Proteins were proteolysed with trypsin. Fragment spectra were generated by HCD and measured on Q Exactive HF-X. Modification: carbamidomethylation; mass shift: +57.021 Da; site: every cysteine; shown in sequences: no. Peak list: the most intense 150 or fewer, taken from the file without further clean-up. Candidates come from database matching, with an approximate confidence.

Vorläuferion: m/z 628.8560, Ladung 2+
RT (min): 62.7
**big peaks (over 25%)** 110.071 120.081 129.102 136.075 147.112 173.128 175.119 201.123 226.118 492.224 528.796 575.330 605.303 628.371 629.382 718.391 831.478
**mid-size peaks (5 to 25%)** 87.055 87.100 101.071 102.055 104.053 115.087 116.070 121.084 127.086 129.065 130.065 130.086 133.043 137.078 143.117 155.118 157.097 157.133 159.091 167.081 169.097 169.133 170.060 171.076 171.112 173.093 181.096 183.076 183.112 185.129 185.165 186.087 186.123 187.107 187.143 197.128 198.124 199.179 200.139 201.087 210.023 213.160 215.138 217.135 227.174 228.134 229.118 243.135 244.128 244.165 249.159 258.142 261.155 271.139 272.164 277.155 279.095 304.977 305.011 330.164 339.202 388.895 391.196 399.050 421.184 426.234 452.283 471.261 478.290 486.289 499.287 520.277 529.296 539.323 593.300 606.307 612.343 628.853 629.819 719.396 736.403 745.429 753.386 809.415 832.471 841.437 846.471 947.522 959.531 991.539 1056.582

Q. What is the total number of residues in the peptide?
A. 11 amino acid residues.

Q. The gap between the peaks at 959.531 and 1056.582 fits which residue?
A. A difference of 97.051 is observed; it matches proline (P), residue mass 97.053.

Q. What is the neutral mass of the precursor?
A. 1255.697 Da. Working: subtract the proton mass 1.00728 from the m/z, then multiply by 2.

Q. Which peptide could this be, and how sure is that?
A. LSPQLLIACNK (very strong)

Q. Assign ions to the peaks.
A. 129.102 y1-H2O, 528.796 y9(2+), 831.478 y7, 147.112 y1, 173.128 a2, 492.224 y4, 718.391 y6, 605.303 y5, 201.123 b2, 339.202 internal PQL, 529.296 y9(2+) iso1, 101.071 imm. Q, 261.155 y2, 130.086 y1-NH3, 421.184 y3, 452.283 internal PQLL, 87.055 imm. N, 520.277 y9-NH3(2+), 959.531 y8, 1056.582 y9, 426.234 b4, 183.112 b2-H2O, 719.396 y6 iso1, 133.043 imm. C(cam), 244.128 y2-NH3, 606.307 y5 iso1, 539.323 b5, 628.853 p(2+)